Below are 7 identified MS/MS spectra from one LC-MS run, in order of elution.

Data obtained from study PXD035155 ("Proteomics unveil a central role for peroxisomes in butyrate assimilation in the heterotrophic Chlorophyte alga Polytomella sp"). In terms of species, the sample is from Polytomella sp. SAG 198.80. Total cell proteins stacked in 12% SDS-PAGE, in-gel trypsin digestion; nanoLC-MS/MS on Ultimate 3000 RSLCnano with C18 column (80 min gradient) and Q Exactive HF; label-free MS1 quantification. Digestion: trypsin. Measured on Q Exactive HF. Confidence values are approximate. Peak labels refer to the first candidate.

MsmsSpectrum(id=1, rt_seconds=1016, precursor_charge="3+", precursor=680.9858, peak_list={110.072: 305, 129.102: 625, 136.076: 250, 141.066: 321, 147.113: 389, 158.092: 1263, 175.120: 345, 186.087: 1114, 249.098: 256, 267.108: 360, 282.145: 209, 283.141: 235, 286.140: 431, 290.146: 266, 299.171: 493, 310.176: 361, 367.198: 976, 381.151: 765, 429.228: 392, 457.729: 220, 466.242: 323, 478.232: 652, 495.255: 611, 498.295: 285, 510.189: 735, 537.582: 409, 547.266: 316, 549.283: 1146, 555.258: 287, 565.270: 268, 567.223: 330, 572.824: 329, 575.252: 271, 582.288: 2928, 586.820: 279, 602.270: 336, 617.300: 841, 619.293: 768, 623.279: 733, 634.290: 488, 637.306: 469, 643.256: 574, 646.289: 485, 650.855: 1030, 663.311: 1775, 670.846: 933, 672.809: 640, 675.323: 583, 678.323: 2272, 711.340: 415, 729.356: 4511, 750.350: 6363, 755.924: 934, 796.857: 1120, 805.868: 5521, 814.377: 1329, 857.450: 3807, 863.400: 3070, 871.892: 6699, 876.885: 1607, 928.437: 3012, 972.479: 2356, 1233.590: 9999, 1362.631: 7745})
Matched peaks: y1 = 147.113; y2 = 310.176; y3 = 367.198; y4 = 495.255; y5 = 582.288; y6 = 729.356; y7 = 857.450; y7++ = 429.228; y8 = 972.479; y11 = 1233.590; y11++ = 617.300; y12 = 1362.631; y13++ = 750.350; y14++ = 814.377; y15++ = 871.892; y16++ = 928.437; y16+++ = 619.293; b2 = 186.087; b3 = 299.171; y1-H2O = 129.102; y4-NH3 = 478.232; y6-H2O = 711.340; y12-H2O++ = 672.809; y14-NH3++ = 805.868; b3-NH3 = 282.145; a2 = 158.092; int. HE-H2O = 249.098; int. HE = 267.108; int. DQH = 381.151; imm(H) = 110.072; imm(Y) = 136.076
What it could be:
- NAIDQHEGGFDKFSQGYK (confidence 99%)
Theoretical neutral mass: 2039.9337 Da; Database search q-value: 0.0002; Neutral mass: 2039.936 Da

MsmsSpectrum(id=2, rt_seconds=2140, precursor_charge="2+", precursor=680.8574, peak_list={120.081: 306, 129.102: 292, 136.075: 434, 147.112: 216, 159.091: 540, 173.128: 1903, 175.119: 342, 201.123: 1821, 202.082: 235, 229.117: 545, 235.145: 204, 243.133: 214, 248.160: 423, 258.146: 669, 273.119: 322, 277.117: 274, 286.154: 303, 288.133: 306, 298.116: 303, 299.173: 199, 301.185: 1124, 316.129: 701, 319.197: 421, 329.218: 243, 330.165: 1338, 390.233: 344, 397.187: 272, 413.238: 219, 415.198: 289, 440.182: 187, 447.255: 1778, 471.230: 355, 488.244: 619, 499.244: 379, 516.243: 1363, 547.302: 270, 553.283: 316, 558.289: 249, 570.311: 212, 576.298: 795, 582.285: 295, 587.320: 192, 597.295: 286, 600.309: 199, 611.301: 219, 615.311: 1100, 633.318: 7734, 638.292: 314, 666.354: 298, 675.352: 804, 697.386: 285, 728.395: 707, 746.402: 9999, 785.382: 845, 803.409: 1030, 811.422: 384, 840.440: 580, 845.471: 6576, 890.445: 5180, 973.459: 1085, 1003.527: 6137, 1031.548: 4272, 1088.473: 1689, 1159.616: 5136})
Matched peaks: y1 = 147.112; y2 = 248.160; y3 = 319.197; y4 = 390.233; y5 = 447.255; y6 = 576.298; y7 = 633.318; y8 = 746.402; y9 = 845.471; y10 = 1031.548; b2 = 201.123; b3 = 330.165; b4 = 516.243; b5 = 615.311; b6 = 728.395; y1-H2O = 129.102; y3-H2O = 301.185; y6-H2O = 558.289; b5-H2O = 597.295; a2 = 173.128; a5 = 587.320; int. LE = 243.133; int. WV = 286.154; int. EW-CO = 288.133; int. EW-H2O = 298.116; int. EW = 316.129; int. EWV-H2O = 397.187; int. EWV = 415.198; imm(W) = 159.091
What it could be:
- SLEWVIGEGAATK (confidence 99%)
Theoretical neutral mass: 1359.7034 Da; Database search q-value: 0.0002; Neutral mass: 1359.700 Da

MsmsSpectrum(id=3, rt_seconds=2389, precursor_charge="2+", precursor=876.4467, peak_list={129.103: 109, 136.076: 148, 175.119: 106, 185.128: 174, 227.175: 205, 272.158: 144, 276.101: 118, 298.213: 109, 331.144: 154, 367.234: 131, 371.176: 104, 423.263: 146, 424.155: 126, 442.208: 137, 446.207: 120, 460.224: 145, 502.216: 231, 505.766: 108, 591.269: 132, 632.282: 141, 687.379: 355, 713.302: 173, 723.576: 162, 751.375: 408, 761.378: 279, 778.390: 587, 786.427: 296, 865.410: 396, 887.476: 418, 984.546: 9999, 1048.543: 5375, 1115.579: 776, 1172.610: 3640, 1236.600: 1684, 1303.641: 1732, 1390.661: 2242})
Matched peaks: y1 = 175.119; y7 = 751.375; y10 = 1048.543; y12 = 1236.600; b2 = 185.128; b3 = 298.213; y7-CH4SO = 687.379; y10-CH4SO = 984.546; y11-CH4SO = 1115.579; y12-CH4SO = 1172.610; y13-CH4SO = 1303.641; b4-H2O = 367.234; int. ALS = 272.158; int. SMG = 276.101
What it could be:
- LALSMGMPTVTTVAGM[+15.9949]R (confidence 90%)
Theoretical neutral mass: 1750.8780 Da; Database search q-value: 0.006; Neutral mass: 1750.879 Da

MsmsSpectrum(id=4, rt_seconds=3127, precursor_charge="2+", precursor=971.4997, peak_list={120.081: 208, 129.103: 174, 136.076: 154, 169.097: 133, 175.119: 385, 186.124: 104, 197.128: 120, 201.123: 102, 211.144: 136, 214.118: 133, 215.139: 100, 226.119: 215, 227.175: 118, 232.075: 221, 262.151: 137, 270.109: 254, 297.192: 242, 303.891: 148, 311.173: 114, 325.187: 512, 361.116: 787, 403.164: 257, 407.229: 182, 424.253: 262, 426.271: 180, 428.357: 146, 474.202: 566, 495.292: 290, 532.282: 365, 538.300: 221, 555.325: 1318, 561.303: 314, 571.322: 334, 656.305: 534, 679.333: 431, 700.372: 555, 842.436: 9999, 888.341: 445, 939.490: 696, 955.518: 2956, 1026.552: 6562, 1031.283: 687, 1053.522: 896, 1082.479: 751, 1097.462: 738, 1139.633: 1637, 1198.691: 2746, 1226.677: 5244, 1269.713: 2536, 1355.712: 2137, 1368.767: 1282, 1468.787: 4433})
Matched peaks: y1 = 175.119; y4 = 532.282; y7 = 842.436; y8 = 955.518; y9 = 1026.552; y10 = 1139.633; y11 = 1226.677; y12 = 1355.712; y13 = 1468.787; b2 = 232.075; b3 = 361.116; b4 = 474.202; int. VN-CO = 186.124; int. PV = 197.128; int. SI = 201.123; int. IP = 211.144; int. VN = 214.118; int. IL = 227.175; int. PVN = 311.173; int. C[+57.0215]EI = 403.164; int. IPVN = 424.253
What it could be:
- AC[+57.0215]EILESIAIPVNLEDR (confidence 99%)
Theoretical neutral mass: 1940.9877 Da; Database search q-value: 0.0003; Neutral mass: 1940.985 Da

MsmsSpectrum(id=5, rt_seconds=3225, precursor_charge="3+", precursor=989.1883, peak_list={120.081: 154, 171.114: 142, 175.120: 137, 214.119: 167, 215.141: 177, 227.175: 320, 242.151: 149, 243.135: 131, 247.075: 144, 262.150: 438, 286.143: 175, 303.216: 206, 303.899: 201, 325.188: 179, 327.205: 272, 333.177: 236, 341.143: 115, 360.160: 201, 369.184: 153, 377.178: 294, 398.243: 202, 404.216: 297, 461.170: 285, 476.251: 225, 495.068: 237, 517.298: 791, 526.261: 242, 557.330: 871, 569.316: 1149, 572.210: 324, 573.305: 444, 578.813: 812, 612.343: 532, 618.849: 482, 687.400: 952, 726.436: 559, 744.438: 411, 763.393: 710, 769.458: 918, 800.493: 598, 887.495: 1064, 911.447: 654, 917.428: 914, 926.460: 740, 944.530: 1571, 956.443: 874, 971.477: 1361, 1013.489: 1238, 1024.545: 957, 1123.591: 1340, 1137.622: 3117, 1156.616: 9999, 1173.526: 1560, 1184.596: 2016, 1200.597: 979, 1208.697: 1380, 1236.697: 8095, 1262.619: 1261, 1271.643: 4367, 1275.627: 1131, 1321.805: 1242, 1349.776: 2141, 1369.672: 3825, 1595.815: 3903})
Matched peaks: y3 = 333.177; y4 = 404.216; y5 = 517.298; y7 = 687.400; y8 = 800.493; y10 = 944.530; y12 = 1156.616; y12++ = 578.813; y13 = 1271.643; b2 = 227.175; b7 = 769.458; b11 = 1137.622; b11++ = 569.316; b12 = 1236.697; b12++ = 618.849; b13 = 1349.776; a12 = 1208.697; int. AV = 171.114; int. LT = 215.141; int. LAG = 242.151; int. MD = 247.075; int. IMD = 360.160; int. MDVD = 461.170
What it could be:
- ILTGDIRPGDVVIMDVDPDGSIAVLAGEK (confidence 99%)
Theoretical neutral mass: 2964.5478 Da; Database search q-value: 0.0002; Neutral mass: 2964.543 Da

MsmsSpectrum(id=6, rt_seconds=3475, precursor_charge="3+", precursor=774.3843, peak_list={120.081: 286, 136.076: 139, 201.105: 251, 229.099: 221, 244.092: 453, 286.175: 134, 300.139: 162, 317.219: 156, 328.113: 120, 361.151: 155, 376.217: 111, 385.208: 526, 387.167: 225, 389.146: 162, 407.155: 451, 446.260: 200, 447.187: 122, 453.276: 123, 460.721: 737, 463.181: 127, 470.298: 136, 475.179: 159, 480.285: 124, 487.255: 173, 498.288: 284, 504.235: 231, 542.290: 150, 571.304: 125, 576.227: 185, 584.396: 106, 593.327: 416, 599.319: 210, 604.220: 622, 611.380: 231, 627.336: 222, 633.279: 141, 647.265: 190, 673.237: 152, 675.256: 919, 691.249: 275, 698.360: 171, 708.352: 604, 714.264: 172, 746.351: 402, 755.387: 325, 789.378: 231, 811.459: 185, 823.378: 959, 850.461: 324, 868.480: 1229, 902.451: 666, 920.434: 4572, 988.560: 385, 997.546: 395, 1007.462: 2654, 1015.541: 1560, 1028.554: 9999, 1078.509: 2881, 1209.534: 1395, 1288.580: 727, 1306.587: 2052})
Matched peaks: y3 = 317.219; y4 = 446.260; y5 = 593.327; y6 = 708.352; y7 = 823.378; y8 = 920.434; y8++ = 460.721; y9 = 1007.462; y9++ = 504.235; y10 = 1078.509; y11 = 1209.534; y12 = 1306.587; b4 = 385.208; b5 = 498.288; b6 = 611.380; b8 = 811.459; b9 = 868.480; b10 = 1015.541; y12-H2O = 1288.580; b5-H2O = 480.285; b9-H2O = 850.461; b10-H2O = 997.546; a5 = 470.298; int. PM-CO = 201.105; int. PM = 229.099; int. PMA = 300.139; int. PDD = 328.113; int. PMAS = 387.167; int. DFEA = 463.181; int. PDDF = 475.179; int. PDDFE = 604.220; int. PDDFEA = 675.256; imm(F) = 120.081
What it could be:
- LGVDIIEAGFPMASPDDFEAVK (confidence 99%)
Theoretical neutral mass: 2320.1297 Da; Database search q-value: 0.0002; Neutral mass: 2320.131 Da

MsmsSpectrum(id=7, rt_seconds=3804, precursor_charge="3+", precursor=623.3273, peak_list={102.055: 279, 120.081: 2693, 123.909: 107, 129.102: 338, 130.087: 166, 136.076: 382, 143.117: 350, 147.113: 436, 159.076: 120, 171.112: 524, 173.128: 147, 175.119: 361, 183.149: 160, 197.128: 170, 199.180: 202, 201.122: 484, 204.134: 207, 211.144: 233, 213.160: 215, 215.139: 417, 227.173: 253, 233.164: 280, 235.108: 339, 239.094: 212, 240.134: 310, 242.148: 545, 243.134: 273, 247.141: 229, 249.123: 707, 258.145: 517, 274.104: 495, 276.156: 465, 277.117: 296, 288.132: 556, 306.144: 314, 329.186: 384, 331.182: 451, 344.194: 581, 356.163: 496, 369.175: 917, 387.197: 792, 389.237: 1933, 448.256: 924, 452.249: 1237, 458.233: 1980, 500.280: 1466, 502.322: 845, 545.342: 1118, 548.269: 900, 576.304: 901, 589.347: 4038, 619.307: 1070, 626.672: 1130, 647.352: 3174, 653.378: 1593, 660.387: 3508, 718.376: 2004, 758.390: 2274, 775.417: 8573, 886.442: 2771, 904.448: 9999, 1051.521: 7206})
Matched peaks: y1 = 147.113; y2 = 276.156; y3 = 389.237; y4 = 502.322; y5 = 589.347; y6 = 660.387; y7 = 775.417; y8 = 904.448; y9 = 1051.521; b2 = 171.112; b3 = 242.148; b4 = 329.186; b7 = 718.376; y1-H2O = 129.102; y1-NH3 = 130.087; y2-H2O = 258.145; y7-NH3 = 758.390; y8-H2O = 886.442; b5-H2O = 458.233; a2 = 143.117; int. AS = 159.076; int. SL-CO = 173.128; int. LL-CO = 199.180; int. SL = 201.122; int. IE-CO = 215.139; int. LL = 227.173; int. SF = 235.108; int. IE = 243.134; int. VF = 247.141; int. FE-CO = 249.123; int. DAS = 274.104; int. FE = 277.117; int. ASF-H2O = 288.132; int. ASF = 306.144; imm(E) = 102.055; imm(F) = 120.081
What it could be:
- VAASFIEVFEDASLLEK (confidence 99%)
Theoretical neutral mass: 1866.9615 Da; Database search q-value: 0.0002; Neutral mass: 1866.960 Da